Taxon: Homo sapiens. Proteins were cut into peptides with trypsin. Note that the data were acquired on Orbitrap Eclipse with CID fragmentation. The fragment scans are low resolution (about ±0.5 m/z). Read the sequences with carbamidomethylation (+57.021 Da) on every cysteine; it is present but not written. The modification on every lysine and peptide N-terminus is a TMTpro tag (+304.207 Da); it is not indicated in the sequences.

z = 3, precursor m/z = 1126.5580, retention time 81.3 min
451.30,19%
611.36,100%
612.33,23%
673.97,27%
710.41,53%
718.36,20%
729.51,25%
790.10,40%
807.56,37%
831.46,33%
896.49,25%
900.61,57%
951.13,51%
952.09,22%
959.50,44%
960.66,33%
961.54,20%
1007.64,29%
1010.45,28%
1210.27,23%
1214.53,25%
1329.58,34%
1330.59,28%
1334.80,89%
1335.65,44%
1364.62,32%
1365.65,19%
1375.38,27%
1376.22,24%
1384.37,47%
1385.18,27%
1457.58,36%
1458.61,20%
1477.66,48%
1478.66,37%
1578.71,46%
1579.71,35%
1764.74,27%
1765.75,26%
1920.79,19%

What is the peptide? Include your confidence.
VWQIQSCSALTGEGVQDGM[Oxidation]NWVCK
Match confidence: 0.99

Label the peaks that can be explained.
| m/z | ion |
|---|---|
| 451.30 | y1 |
| 611.36 | y2 |
| 612.33 | y2 13C |
| 710.41 | y3 |
| 718.36 | b3 |
| 729.51 | y9²⁺ |
| 807.56 | y11²⁺ |
| 831.46 | b4 |
| 896.49 | y4 |
| 900.61 | y13²⁺ |
| 951.13 | y14²⁺ |
| 959.50 | b5 |
| 960.66 | b5 13C |
| 1007.64 | y15²⁺ |
| 1010.45 | y5 |
| 1210.27 | y19²⁺ |
| 1214.53 | y7 |
| 1329.58 | y8 |
| 1334.80 | b21²⁺ |
| 1364.62 | b9 |
| 1365.65 | b9 13C |
| 1375.38 | b22-H2O²⁺ |
| 1384.37 | b22²⁺ |
| 1457.58 | y9 |
| 1458.61 | y9 13C |
| 1477.66 | b10 |
| 1478.66 | b10 13C |
| 1578.71 | b11 |
| 1579.71 | b11 13C |
| 1764.74 | b13 |
| 1765.75 | b13 13C |
| 1920.79 | b15 |